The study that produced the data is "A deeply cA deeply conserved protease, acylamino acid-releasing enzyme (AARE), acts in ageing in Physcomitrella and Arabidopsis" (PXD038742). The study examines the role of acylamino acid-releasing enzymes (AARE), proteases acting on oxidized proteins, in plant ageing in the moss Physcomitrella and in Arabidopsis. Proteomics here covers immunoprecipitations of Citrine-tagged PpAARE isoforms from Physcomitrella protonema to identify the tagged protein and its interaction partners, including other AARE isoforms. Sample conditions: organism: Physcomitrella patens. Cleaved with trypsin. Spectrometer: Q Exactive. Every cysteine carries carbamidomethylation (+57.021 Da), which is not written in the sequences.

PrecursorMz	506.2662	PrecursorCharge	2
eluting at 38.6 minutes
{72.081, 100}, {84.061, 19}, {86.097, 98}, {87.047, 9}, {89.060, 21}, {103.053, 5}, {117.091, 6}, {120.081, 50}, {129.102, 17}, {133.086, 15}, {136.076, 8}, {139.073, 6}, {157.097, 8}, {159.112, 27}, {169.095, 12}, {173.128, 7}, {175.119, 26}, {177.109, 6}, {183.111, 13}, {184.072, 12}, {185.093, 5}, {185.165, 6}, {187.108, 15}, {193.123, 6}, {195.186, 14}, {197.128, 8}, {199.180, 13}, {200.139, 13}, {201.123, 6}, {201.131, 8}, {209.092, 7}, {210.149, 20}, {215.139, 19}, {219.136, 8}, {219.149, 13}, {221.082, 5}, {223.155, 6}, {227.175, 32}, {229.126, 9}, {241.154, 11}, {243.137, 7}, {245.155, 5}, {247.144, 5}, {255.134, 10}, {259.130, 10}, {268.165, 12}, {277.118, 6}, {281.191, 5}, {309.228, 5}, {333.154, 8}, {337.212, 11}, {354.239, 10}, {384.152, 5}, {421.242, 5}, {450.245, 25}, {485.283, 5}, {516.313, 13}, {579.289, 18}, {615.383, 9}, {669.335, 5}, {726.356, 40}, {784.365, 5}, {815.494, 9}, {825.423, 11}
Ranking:
* VSVFEGFAR 99%
Elemental formula: C47H70N12O13
Calculated monoisotopic mass: 1010.5185 Da
Bond coverage: 5 of 8
Precursor neutral mass: 1010.518 Da
What each peak is: 175.119 is y1 | 450.245 is y4 | 579.289 is y5 | 726.356 is y6 | 825.423 is y7 | 187.108 is b2 | 169.095 is b2-H2O | 268.165 is b3-H2O | 159.112 is a2 | 72.081 is immonium V | 120.081 is immonium F